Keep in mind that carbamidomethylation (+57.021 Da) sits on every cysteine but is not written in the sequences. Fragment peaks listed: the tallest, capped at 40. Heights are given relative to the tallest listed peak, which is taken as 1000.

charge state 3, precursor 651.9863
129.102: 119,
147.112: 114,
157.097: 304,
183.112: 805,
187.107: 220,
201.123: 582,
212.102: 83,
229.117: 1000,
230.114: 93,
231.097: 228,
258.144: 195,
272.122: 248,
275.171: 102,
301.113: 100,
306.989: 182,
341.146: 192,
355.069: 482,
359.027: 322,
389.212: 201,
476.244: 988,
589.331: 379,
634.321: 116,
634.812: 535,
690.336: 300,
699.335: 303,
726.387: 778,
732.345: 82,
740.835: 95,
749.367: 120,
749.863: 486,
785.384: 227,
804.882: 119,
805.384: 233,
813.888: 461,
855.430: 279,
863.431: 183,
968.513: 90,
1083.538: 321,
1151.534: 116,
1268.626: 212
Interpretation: LDVGATEGQDLQ(deam)HISNQK [firm]
Modified residues: deamidation on Q12 | Formula: C81H132N24O32 | Precursor error: -3.5 ppm | Intensity explained: 77% | Backbone bonds with an ion: 15 of 17 | Residues whose order the peaks leave open: L1-D2, G8-Q9
Peak assignments:
129.102: 119 (y1-H2O),
147.112: 114 (y1),
157.097: 304 (internal VG),
183.112: 805 (n/a),
187.107: 220 (n/a),
201.123: 582 (a2),
212.102: 83 (n/a),
229.117: 1000 (b2),
230.114: 93 (y4-NH3^2),
231.097: 228 (internal TE),
258.144: 195 (y2-NH3),
272.122: 248 (internal DVG),
275.171: 102 (y2),
301.113: 100 (internal GQD),
306.989: 182 (n/a),
341.146: 192 (n/a),
355.069: 482 (n/a),
359.027: 322 (n/a),
389.212: 201 (y3),
476.244: 988 (y4),
589.331: 379 (y5),
634.321: 116 (n/a),
634.812: 535 (y11^2),
690.336: 300 (y12-H2O^2),
699.335: 303 (y12^2),
726.387: 778 (y6),
732.345: 82 (n/a),
740.835: 95 (n/a),
749.367: 120 (n/a),
749.863: 486 (y13^2),
785.384: 227 (y14^2),
804.882: 119 (y15-H2O^2),
805.384: 233 (y15-NH3^2),
813.888: 461 (y15^2),
855.430: 279 (y7),
863.431: 183 (y16^2),
968.513: 90 (y8),
1083.538: 321 (y9),
1151.534: 116 (n/a),
1268.626: 212 (y11)

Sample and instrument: Origin (species): Homo sapiens. Proteins were subjected to digestion with trypsin. Which fragmentation method? HCD.